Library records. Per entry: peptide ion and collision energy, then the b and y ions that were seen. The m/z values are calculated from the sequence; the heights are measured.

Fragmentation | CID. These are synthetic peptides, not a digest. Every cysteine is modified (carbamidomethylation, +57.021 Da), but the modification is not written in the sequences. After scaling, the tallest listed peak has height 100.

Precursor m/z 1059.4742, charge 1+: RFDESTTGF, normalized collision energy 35
304.177	4	b2
419.204	100	b3
548.246	49	b4
635.278	6	b5
641.278	1	y6
736.326	7	b6
837.374	11	b7
894.395	22	b8
903.373	2	y8

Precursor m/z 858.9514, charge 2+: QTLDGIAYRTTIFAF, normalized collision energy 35
343.198	2	b3
384.192	29	y3
458.225	7	b4
497.276	9	y4
515.246	2	b5
560.293	1	b10^2
598.324	2	y5
601.832	18	y10^2
610.817	21	b11^2
628.330	10	b6
667.359	26	b12^2
699.367	13	b7
740.893	50	b13^2
744.398	4	y13^2
776.412	89	b14^2
1018.532	57	b9
1089.573	79	y9
1119.579	11	b10
1202.657	9	y10
1220.627	22	b11
1259.678	28	y11
1333.711	100	b12
1374.705	12	y12
1480.779	5	b13
1487.789	7	y13

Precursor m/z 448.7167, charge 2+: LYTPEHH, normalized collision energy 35
156.077	3	y1
260.119	1	y4^2
277.155	43	b2
293.136	7	y2
310.643	18	y5^2
371.182	1	b6^2
378.202	42	b3
392.175	5	y6^2
422.178	3	y3
519.231	62	y4
620.279	100	y5
741.357	3	b6
783.342	3	y6

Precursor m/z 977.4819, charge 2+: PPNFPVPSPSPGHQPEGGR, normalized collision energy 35
289.162	3	y3
309.156	6	b3
418.204	1	y4
456.224	19	b4
467.728	1	y9^2
515.257	26	y5
553.277	7	b5
559.771	7	y11^2
643.316	10	y6
652.345	39	b6
656.328	1	b13^2
701.347	6	y14^2
720.357	3	b14^2
749.398	13	b7
749.873	6	y15^2
768.883	1	b15^2
780.375	4	y7
823.408	14	y16^2
833.405	1	b16^2
836.430	10	b8
837.396	4	y8
861.915	7	b17^2
880.429	23	y17^2
890.426	9	b18^2
928.956	29	y18^2
933.483	19	b9
934.449	29	y9
1020.515	3	b10
1021.481	3	y10
1118.534	24	y11
1205.566	4	y12
1302.619	100	y13
1311.648	9	b13
1401.687	5	y14
1439.707	17	b14
1498.740	52	y15
1645.808	5	y16
1665.802	9	b16
1759.851	1	y17

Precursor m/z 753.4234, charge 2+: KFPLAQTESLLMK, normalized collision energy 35
276.171	4	b2
278.153	5	y2
343.205	7	b6^2
373.223	1	b3
391.237	3	y3
458.250	7	b8^2
475.255	4	y8^2
486.307	4	b4
501.766	3	b9^2
504.321	4	y4
510.773	5	y9^2
557.345	7	b5
558.308	4	b10^2
567.315	4	y10^2
591.353	8	y5
614.850	5	b11^2
615.842	81	y11^2
680.371	5	b12^2
685.403	8	b6
689.376	100	y12^2
720.396	39	y6
786.451	4	b7
821.444	11	y7
915.493	11	b8
949.502	8	y8
1002.525	4	b9
1020.539	20	y9
1115.609	7	b10
1133.623	11	y10
1228.694	9	b11
1230.676	72	y11
1359.734	9	b12
1377.745	15	y12

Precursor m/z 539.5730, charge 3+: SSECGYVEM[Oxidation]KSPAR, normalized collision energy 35
175.071	5	b2
304.114	2	b3
343.209	8	y3
353.189	7	y6^2
417.711	15	y7^2
430.241	5	y4
464.145	9	b4
467.245	26	y8^2
521.166	4	b5
548.776	7	y9^2
558.336	1	y5
577.287	65	y10^2
637.755	5	b11^2
657.302	100	y11^2
684.229	3	b6
721.824	99	y12^2
765.340	8	y13^2
783.298	3	b7

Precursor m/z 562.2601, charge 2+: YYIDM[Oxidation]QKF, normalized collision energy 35
166.086	11	y1
294.181	8	y2
327.134	51	b2
342.655	4	y5^2
399.197	9	y6^2
422.240	19	y3
440.218	15	b3
479.721	66	b7^2
480.728	30	y7^2
555.245	6	b4
569.275	8	y4
684.302	42	y5
702.280	6	b5
797.386	100	y6
830.339	26	b6
958.434	21	b7
960.450	8	y7

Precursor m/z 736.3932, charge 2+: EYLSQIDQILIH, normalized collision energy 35
269.161	13	y2
293.113	12	b2
369.711	3	y6^2
382.245	44	y3
406.197	10	b3
426.253	5	y7^2
490.282	8	y8^2
493.229	10	b4
495.329	26	y4
533.798	23	y9^2
590.340	29	y10^2
621.288	28	b5
623.388	32	y5
671.872	23	y11^2
849.399	16	b7
851.499	100	y7
977.457	18	b8
979.557	38	y8
1066.589	77	y9
1090.542	27	b9
1179.673	20	y10
1203.626	8	b10
1316.710	25	b11